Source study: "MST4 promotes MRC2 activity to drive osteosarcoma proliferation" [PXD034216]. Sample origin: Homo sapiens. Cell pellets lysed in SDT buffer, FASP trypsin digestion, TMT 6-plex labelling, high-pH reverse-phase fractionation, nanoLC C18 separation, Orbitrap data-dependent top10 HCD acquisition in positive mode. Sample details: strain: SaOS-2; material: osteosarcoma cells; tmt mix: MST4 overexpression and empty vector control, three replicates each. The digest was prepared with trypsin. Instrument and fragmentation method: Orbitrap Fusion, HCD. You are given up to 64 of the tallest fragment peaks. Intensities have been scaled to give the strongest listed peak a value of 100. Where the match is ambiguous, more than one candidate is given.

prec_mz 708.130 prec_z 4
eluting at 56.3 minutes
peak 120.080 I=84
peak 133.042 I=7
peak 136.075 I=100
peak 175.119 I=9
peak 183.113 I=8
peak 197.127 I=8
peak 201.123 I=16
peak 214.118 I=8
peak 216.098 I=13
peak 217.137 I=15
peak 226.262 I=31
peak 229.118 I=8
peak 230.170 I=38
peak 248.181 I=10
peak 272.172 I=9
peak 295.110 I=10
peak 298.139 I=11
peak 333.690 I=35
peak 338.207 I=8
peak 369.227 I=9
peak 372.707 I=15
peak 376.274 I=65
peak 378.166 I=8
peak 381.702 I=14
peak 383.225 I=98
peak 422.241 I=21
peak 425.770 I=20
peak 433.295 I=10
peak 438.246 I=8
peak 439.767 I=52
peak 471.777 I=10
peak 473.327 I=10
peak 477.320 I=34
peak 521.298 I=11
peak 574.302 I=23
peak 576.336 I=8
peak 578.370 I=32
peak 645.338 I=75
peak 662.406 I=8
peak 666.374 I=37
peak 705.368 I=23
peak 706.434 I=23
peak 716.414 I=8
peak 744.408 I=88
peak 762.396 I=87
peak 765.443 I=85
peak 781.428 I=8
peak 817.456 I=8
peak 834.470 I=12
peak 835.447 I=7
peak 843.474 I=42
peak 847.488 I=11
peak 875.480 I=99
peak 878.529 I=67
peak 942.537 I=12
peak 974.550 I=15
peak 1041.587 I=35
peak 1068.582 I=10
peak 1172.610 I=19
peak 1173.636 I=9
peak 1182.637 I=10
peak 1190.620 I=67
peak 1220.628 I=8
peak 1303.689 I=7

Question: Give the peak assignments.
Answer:
  136.075 immonium Y
  744.408 b6
  120.080 immonium F
  645.338 b5
  1190.620 y20-H2O++
  376.274 y1
  843.474 b7
  230.170 intact tag
  477.320 y2
  578.370 y3
  706.434 y4
  574.302 b4
  942.537 b8
  1182.637 y8
  1068.582 y7
  1220.628 b10
  817.456 y5-NH3
  378.166 int(VYD)
  214.118 int(AAA)
  716.414 a6

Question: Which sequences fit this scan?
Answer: (+229.16)-DSAAAVVVYDITNVNSFQQTTK(+229.16) [99%]

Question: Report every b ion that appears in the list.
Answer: b4, b5, b6, b7, b8 and b10.

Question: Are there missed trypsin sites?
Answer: Zero.

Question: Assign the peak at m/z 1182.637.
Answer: The ion at m/z 1182.637 is y8, corresponding to the last 8 residues (NSFQQTTK), charge 1+.

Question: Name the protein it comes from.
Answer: Ras-related protein Rab-6C (RAB6C, Q9H0N0), residues 85 to 106; number of other genes with the same peptide: 2.